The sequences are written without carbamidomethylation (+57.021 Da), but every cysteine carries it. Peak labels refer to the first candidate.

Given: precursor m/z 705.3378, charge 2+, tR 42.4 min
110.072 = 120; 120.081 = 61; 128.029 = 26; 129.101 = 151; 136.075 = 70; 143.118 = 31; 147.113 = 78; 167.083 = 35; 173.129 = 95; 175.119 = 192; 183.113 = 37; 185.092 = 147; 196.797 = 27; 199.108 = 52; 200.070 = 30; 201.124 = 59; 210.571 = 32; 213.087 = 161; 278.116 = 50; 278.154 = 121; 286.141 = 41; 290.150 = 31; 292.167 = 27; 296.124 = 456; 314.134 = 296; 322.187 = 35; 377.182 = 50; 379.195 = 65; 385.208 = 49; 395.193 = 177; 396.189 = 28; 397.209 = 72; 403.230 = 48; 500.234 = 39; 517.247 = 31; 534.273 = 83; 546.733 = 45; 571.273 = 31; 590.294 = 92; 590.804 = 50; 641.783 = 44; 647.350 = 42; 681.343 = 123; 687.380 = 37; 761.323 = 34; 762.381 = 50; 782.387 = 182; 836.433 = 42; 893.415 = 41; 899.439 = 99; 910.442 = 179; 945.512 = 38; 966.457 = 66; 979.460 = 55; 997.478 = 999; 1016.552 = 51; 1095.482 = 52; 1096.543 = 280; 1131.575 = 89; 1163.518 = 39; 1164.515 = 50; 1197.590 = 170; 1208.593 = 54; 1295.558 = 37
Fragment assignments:
| m/z | ion |
|---|---|
| 175.12 | y1 +R |
| 290.15 | y2 +D |
| 403.23 | y3 +L |
| 534.27 | y4 +M |
| 681.34 | y5 +F |
| 782.39 | y6 +T |
| 910.44 | y7 +Q |
| 997.48 | y8 +S |
| 1096.54 | y9 +V |
| 1197.59 | y10 +T |
| 213.09 | b2 +DP |
| 314.13 | b3 +T |
| 500.23 | b5 +VS |
| 517.25 | y4-NH3 |
| 893.42 | y7-NH3 |
| 979.46 | y8-H2O |
| 590.29 | y10-H2O 2+ |
| 296.12 | b3-H2O |
| 395.19 | b4-H2O |
| 185.09 | a2 |
| 286.14 | a3 |
| 173.13 | internal-TV-CO |
| 183.11 | internal-TV-H2O |
| 199.11 | internal-PT |
| 201.12 | internal-TV |
| 377.18 | internal-QTF |
| 385.21 | internal-PTVS |
| 120.08 | Imm-F |
Leading candidate: DPTVSQTFMLDR
Estimated probability: 0.99
Mods: none; Molecular formula: C60H96N16O21S; Calculated mass: 1408.6657 Da; Share of listed intensity explained: 68%; Cleavages seen: 10 of 11; Protein match: General transcription factor 3C polypeptide 4 (GTF3C4, Q9UKN8); Organism: Homo sapiens

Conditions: The specimen is from Homo sapiens. Sample conditions: material: cell lysate affinity pull-down. The digesting enzyme was trypsin. Acquired on Q Exactive Plus with HCD.